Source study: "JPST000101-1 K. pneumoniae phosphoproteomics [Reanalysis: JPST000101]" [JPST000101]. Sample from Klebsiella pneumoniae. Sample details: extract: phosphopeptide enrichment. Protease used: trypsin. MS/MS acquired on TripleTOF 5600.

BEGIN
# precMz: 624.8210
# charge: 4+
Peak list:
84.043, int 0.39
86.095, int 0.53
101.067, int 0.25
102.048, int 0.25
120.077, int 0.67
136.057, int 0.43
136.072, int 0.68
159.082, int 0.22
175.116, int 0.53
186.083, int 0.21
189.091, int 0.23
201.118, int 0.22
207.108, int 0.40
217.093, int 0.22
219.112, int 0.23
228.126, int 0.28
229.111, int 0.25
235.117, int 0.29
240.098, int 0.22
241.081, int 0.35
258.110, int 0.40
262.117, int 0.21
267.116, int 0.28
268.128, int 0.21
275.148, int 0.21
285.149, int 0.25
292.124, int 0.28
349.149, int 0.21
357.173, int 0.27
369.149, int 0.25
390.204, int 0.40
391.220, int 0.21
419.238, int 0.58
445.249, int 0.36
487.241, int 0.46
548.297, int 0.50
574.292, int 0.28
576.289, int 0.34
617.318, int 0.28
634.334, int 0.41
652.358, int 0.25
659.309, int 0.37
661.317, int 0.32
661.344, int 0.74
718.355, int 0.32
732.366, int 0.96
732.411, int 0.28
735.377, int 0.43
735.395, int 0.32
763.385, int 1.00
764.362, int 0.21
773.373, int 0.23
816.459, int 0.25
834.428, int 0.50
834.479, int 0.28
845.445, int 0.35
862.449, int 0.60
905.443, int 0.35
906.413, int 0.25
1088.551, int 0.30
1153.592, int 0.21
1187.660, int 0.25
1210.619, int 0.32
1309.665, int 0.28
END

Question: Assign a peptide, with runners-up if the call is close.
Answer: RYVESQVYQGVVENLASEQAAR, very high, 99%

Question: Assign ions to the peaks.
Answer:
- immonium L/I, 86.095
- y1, 175.116
- b3-H2O^2, 201.118
- internal-YQG, 349.149
- internal-ENL, 357.173
- b3, 419.238
- y4, 445.249
- y5, 574.292
- y6, 661.317
- y7, 732.366
- a6, 735.377
- b6, 763.385
- y8, 845.445
- b7, 862.449
- y10, 1088.551
- b11, 1309.665

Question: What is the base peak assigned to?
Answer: Ion: b6. m/z: 763.385. Corresponds to the first 6 residues (RYVESQ), charge 1+.